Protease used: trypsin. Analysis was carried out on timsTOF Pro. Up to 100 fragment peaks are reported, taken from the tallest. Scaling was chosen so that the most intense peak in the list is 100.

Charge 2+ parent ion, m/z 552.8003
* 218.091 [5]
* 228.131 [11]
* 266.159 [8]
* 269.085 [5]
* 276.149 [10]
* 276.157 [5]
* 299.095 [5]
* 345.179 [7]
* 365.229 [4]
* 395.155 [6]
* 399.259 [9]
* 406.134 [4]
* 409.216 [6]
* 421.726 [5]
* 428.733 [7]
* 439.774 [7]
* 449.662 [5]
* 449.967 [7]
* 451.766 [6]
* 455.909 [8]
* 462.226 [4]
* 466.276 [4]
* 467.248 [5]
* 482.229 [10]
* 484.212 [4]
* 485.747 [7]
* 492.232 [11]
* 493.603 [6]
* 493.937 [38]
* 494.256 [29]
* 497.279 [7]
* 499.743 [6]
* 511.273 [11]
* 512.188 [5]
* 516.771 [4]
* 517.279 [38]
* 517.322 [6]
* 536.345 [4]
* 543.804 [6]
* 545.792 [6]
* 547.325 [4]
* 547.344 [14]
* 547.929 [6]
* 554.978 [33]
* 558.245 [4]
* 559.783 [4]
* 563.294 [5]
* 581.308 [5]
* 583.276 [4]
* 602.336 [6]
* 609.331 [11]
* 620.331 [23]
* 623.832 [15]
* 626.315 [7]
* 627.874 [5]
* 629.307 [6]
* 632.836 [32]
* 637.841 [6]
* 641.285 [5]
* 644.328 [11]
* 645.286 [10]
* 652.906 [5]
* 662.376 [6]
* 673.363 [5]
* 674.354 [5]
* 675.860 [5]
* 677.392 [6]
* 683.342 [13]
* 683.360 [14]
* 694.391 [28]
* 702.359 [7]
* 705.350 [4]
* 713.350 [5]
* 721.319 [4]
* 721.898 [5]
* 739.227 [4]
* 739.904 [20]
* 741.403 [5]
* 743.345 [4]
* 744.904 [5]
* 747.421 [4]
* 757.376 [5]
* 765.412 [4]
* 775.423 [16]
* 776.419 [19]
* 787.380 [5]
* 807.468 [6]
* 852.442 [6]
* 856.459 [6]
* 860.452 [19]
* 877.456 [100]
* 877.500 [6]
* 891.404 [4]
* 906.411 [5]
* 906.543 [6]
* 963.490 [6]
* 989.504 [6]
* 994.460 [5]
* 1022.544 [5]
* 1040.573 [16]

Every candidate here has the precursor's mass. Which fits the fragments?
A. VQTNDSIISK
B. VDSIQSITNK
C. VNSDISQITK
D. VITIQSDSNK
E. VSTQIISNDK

A; VQTNDSIISK.

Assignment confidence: very high
Peak labels: {"b2": 228.131, "y9-H2O++": 494.256, "parent-H2O++": 543.804, "y5": 547.344, "b5": 558.245, "b6": 645.286, "y6": 662.376, "y7": 776.419, "y8-NH3": 860.452, "y8": 877.456}